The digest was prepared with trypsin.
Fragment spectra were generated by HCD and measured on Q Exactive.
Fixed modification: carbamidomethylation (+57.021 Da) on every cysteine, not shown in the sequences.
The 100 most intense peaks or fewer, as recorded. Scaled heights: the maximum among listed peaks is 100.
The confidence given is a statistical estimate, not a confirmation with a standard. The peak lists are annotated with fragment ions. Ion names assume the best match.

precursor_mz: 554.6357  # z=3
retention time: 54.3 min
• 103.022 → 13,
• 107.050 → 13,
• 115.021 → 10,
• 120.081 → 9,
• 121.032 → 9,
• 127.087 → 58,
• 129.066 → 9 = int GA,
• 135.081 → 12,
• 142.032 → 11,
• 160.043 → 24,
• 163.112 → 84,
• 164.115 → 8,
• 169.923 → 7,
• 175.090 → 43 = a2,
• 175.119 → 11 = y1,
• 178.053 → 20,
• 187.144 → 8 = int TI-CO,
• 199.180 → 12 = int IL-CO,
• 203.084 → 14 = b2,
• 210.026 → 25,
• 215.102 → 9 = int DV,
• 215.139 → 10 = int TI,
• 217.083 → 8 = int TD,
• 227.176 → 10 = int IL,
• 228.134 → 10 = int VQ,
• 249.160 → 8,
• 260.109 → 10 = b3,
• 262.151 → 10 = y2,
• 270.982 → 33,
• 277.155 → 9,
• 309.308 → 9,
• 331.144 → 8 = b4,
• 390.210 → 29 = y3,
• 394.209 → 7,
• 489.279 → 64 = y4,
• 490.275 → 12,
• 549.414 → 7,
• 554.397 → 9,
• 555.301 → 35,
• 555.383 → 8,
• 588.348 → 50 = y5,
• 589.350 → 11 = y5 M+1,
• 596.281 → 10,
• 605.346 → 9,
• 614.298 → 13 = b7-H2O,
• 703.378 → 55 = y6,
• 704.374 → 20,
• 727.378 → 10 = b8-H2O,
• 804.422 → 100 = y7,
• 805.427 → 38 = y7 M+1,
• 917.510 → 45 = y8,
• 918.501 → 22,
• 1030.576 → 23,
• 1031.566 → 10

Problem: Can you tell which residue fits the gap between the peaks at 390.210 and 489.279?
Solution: Peak-to-peak difference 99.069; matches valine (V), residue mass 99.068.

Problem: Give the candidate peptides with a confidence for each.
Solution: AMGASTILITDVVQSR [99%]

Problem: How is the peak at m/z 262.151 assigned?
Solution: The peak at m/z 262.151 is the ion y2, which here means the last 2 residues (SR), charge 1+.